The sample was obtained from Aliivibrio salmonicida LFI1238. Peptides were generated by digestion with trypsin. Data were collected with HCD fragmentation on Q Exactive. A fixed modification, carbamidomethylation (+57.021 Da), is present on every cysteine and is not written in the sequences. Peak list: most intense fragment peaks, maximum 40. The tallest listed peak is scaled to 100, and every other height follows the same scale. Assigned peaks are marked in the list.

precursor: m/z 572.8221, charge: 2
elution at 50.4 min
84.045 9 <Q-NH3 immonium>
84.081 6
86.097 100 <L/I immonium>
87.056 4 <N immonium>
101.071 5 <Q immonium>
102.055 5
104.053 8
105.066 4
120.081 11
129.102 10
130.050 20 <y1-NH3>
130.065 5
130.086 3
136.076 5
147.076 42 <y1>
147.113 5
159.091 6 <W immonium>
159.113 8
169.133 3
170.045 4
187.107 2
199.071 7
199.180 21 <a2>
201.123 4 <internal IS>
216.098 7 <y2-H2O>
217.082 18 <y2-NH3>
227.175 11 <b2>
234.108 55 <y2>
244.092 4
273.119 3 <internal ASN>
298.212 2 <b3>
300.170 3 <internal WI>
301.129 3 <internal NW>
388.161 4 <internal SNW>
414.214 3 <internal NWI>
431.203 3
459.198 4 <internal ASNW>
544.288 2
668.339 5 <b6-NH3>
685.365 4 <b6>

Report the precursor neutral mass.
(m/z − 1.00728) × 2 = 1143.630 Da.

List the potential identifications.
IIASNWIISQ (confidence 99%)